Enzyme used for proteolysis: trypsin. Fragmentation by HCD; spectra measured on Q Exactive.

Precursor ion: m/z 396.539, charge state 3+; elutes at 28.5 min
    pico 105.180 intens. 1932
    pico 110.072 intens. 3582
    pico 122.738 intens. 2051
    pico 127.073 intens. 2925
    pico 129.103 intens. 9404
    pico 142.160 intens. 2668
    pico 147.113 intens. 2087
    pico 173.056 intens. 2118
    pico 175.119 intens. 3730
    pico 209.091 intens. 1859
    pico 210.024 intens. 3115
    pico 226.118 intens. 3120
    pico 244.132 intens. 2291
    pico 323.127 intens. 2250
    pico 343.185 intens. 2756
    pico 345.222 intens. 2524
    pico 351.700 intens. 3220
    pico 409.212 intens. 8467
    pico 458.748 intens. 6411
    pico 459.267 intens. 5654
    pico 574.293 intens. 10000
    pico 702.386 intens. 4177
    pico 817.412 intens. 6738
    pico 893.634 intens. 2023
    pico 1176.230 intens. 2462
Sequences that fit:
#1 DGVVDKDNGIR: secure
Modified residues: none | Molecular formula: C48H82N16O19 | Calculated monoisotopic mass: 1186.5942 Da | Share of listed intensity explained: 60% | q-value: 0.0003 | Observed mass: 1186.595 Da
Ions assigned:
    pico 105.180 intens. 1932 none
    pico 110.072 intens. 3582 none
    pico 122.738 intens. 2051 none
    pico 127.073 intens. 2925 none
    pico 129.103 intens. 9404 none
    pico 142.160 intens. 2668 none
    pico 147.113 intens. 2087 none
    pico 173.056 intens. 2118 b2
    pico 175.119 intens. 3730 y1
    pico 209.091 intens. 1859 none
    pico 210.024 intens. 3115 none
    pico 226.118 intens. 3120 none
    pico 244.132 intens. 2291 a3
    pico 323.127 intens. 2250 none
    pico 343.185 intens. 2756 y6-NH3^2
    pico 345.222 intens. 2524 y3
    pico 351.700 intens. 3220 y6^2
    pico 409.212 intens. 8467 y7^2
    pico 458.748 intens. 6411 y8^2
    pico 459.267 intens. 5654 y4
    pico 574.293 intens. 10000 y5
    pico 702.386 intens. 4177 y6
    pico 817.412 intens. 6738 y7
    pico 893.634 intens. 2023 none
    pico 1176.230 intens. 2462 none